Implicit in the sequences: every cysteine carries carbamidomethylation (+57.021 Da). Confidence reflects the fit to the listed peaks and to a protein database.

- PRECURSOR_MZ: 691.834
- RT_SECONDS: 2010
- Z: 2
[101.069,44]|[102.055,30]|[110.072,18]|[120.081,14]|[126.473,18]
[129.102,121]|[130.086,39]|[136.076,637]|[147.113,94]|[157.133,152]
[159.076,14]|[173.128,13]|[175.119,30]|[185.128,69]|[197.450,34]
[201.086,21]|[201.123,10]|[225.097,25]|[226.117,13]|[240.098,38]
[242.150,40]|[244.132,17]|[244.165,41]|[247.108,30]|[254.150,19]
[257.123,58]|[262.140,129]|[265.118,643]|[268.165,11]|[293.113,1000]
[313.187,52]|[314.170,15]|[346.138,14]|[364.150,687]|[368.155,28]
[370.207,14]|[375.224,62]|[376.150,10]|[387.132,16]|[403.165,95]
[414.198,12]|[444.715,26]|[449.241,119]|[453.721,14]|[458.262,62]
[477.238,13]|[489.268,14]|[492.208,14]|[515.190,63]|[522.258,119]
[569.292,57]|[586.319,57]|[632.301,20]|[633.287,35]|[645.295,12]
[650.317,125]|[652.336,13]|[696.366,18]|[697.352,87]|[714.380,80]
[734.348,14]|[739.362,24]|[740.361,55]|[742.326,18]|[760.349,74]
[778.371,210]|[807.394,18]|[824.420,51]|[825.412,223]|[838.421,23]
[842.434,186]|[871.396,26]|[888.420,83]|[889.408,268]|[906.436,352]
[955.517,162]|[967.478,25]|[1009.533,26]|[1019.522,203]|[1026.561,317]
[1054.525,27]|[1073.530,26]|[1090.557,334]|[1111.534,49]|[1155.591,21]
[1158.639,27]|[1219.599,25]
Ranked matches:
1. YEAIQQQM(+15.99)LDK: 0.99
Mods: oxidation on M8 | Elemental formula: C59H95N15O21S | Calculated mass: 1381.6548 Da | Explained intensity: 82% | Source protein: V-type proton ATPase catalytic subunit A (SMACR_07533, A0A8S8ZUJ3) | Residues: 813-823 | Residues whose order the peaks leave open: none
Explained peaks: imm(Q) (101.069); imm(E) (102.055); y(1)-18 (129.102); y(1)-17 (130.086); imm(Y) (136.076); y(1) (147.113); AI-28 internal (157.133); AI internal (185.128); EA internal (201.086); IQ internal (242.150); y(2)-18 (244.132); QQ internal (257.123); y(2) (262.140); a(2) (265.118); b(2) (293.113); AIQ internal (313.187); EAI internal (314.170); b(3)-18 (346.138); b(3) (364.150); IQQ internal (370.207); y(3) (375.224); y(7)-18(2+) (444.715); a(4) (449.241); y(7)(2+) (453.721); y(4)-64 (458.262); b(4) (477.238); y(4) (522.258); y(5)-64 (586.319); y(5)-18 (632.301); y(5)-17 (633.287); y(5) (650.317); y(6)-64 (714.380); y(6) (778.371); y(7)-64 (842.434); y(7)-18 (888.420); y(7)-17 (889.408); y(7) (906.436); y(8)-64 (955.517); y(8) (1019.522); y(9)-64 (1026.561); y(9)-17 (1073.530); y(9) (1090.557); y(10) (1219.599)

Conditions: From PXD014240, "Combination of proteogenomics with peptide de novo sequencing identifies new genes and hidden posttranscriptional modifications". Source organism: Sordaria macrospora. Conditions of this sample: strain: R19027 (wild type); genotype: wild type; genome: PRJNA391581; material: mycelium; time: 7 days; medium: BMM liquid medium; method: trypsin digestion, pH 8. Peptides were generated by digestion with trypsin.